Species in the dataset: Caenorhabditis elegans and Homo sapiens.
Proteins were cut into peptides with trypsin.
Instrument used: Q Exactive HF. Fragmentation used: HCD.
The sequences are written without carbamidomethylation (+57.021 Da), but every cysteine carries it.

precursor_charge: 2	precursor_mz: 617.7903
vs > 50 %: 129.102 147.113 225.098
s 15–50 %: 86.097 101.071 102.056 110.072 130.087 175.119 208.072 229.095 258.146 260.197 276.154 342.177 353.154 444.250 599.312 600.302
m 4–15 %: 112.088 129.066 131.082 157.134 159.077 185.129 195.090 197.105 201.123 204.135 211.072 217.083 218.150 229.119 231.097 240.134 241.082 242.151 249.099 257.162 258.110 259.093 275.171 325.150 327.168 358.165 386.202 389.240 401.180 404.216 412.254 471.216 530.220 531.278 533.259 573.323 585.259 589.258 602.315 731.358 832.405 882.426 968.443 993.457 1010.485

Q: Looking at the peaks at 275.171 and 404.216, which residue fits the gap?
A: The gap comes to 129.045. The residue that fits is glutamate (E), residue mass 129.043.

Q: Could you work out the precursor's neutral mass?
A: 1233.566 Da, i.e. (m/z − 1.00728) × 2.

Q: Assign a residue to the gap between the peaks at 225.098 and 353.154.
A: Gap of 128.056 observed, consistent with residue mass 128.059 for glutamine (Q).

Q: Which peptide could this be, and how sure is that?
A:
1. SHQYSVEEQK (prob. 99%)

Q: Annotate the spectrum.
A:
| m/z | ion |
|---|---|
| 101.071 | imm Q |
| 102.056 | imm E |
| 110.072 | imm H |
| 129.102 | y(1)-H2O |
| 130.087 | y(1)-NH3 |
| 147.113 | y(1) |
| 197.105 | a(2) |
| 225.098 | b(2) |
| 257.162 | y(2)-H2O |
| 258.146 | y(2)-NH3 |
| 275.171 | y(2) |
| 353.154 | b(3) |
| 386.202 | y(3)-H2O |
| 404.216 | y(3) |
| 533.259 | y(4) |
| 882.426 | y(7) |
| 993.457 | y(8)-NH3 |
| 1010.485 | y(8) |
Probably co-isolated: EGSETEASPEAK (2+, m/z 617.78): y(2) 218.150, y(4) 444.250, y(5) 531.278, y(6) 602.315, y(7) 731.358, y(8) 832.405